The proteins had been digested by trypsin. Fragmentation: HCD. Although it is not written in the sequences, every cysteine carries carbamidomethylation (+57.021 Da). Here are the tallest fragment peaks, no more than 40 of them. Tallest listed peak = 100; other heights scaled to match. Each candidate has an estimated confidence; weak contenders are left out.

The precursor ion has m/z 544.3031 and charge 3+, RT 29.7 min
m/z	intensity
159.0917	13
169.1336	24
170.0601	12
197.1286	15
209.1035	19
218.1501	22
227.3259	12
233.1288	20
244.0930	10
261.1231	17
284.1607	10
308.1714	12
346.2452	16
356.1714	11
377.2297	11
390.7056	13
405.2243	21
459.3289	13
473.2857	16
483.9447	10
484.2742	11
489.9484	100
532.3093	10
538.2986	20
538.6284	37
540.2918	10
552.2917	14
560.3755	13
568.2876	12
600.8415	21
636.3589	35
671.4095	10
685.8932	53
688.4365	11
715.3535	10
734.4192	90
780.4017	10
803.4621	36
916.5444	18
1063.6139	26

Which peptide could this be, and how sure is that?
YPVAHFIDQTLKAK
Confidence: confident

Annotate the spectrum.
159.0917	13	unassigned
169.1336	24	PV-28 internal
170.0601	12	unassigned
197.1286	15	PV internal
209.1035	19	AH internal
218.1501	22	y2
227.3259	12	unassigned
233.1288	20	a2
244.0930	10	DQ internal
261.1231	17	b2
284.1607	10	unassigned
308.1714	12	VAH internal
346.2452	16	y3
356.1714	11	AHF internal
377.2297	11	unassigned
390.7056	13	unassigned
405.2243	21	PVAH internal
459.3289	13	y4
473.2857	16	unassigned
483.9447	10	unassigned
484.2742	11	unassigned
489.9484	100	y13^3+
532.3093	10	y9^2+
538.2986	20	precursor-18^3+
538.6284	37	precursor-17^3+
540.2918	10	a5
552.2917	14	PVAHF internal
560.3755	13	y5
568.2876	12	b5
600.8415	21	y10^2+
636.3589	35	y11^2+
671.4095	10	y6-17
685.8932	53	y12^2+
688.4365	11	y6
715.3535	10	b6
734.4192	90	y13^2+
780.4017	10	unassigned
803.4621	36	y7
916.5444	18	y8
1063.6139	26	y9